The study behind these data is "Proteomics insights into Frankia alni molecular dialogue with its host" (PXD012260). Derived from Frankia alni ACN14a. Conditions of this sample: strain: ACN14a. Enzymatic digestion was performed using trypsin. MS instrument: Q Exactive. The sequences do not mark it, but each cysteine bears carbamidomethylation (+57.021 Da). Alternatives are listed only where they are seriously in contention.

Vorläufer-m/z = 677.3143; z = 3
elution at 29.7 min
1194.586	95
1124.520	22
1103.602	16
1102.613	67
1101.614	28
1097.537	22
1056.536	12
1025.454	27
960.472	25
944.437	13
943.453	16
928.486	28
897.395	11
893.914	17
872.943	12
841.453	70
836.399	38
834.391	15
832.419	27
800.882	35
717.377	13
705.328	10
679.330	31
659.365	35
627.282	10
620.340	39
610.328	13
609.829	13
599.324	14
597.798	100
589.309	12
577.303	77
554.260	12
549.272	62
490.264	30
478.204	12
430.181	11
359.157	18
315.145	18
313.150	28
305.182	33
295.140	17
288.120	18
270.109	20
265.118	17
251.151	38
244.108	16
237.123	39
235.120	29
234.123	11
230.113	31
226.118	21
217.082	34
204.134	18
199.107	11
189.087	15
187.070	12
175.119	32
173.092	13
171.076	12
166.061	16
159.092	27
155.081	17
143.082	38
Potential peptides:
* AATDAGWYPHQN[+0.9840]QVGQTGK (likely, 80%)
* AATDAGWYPHQNQ[+0.9840]VGQTGK (long shot, 15%)
Same sequence; the site is what is uncertain.
Ions assigned for the leading candidate: b2 143.082, int AT-18 155.081, imm. W 159.092, int AT 173.092, int DA 187.070, int TD-28 189.087, y2 204.134, int TD 217.082, b3-18 226.118, int QT 230.113, int PH 235.120, y5-17^2+ 237.123, int GW 244.108, int ATD-18 270.109, int ATD 288.120, y3 305.182, int AGW 315.145, b4 359.157, int PHQN[+0.9840] 478.204, y5 490.264, y10^2+ 549.272, y11^2+ 597.798, y12^2+ 679.330, int PHQN[+0.9840]QV 705.328, y14^2+ 800.882, y8 832.419, y15^2+ 836.399, y16^2+ 893.914, y9-17 943.453, y17^2+ 944.437, y9 960.472, y10 1097.537, y11 1194.586